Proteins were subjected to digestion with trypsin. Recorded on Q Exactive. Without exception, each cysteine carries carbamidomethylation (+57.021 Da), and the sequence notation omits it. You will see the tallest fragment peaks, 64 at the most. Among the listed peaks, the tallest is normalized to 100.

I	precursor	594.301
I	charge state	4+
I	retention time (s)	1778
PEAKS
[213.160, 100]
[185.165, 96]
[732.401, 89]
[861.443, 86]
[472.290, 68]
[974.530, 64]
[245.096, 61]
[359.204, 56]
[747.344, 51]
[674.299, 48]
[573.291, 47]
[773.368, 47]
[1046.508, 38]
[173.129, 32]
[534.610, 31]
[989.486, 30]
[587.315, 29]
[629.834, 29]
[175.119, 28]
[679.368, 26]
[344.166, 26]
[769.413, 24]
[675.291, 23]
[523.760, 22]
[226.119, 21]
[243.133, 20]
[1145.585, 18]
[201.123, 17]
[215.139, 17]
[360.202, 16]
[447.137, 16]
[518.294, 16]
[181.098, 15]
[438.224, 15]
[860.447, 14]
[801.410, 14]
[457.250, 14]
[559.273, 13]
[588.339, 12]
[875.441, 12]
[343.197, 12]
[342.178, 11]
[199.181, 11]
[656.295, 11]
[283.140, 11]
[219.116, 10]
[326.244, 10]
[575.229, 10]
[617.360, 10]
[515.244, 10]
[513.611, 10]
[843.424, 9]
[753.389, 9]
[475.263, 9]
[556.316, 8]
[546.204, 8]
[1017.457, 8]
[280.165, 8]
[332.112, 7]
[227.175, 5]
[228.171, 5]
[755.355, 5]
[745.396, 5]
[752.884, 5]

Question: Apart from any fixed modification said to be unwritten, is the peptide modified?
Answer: Yes - oxidation on M9.

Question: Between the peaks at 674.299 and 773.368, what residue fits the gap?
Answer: The interval measures 99.069 and matches valine (V), residue mass 99.068.

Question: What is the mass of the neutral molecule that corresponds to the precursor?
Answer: It is 2373.175 Da, since (m/z − 1.00728) × 4 gives that value.

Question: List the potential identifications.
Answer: VKDSEDVPM(ox)VLVGNKCDLPSR 0.99

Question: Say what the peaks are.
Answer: 175.119 (y1), 185.165 (int VL-CO), 213.160 (int VL), 228.171 (b2), 245.096 (int PM(ox)), 332.112 (int DSE), 342.178 (y3-NH3), 343.197 (b3), 344.166 (int VPM(ox)), 359.204 (y3), 438.224 (y7++), 447.137 (int DSED), 457.250 (int PM(ox)VL), 472.290 (y4), 515.244 (y9-NH3++), 523.760 (y9++), 534.610 (y14+++), 556.316 (int PM(ox)VLV), 559.273 (b5), 573.291 (y10++), 587.315 (y5), 629.834 (y11++), 656.295 (b6-H2O), 674.299 (b6), 679.368 (y12++), 747.344 (y6), 752.884 (y13++), 753.389 (y13++ M+1), 755.355 (b7-H2O), 769.413 (y14-CH4SO++), 773.368 (b7), 801.410 (y14++), 875.441 (y7), 989.486 (y8), 1017.457 (b9), 1046.508 (y9), 1145.585 (y10)

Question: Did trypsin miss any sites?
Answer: 2 missed: after K2 and K15.

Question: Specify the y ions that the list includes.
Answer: y1, y3, y4, y5, y6, y7, y8, y9, y10, y11, y12, y13 and y14.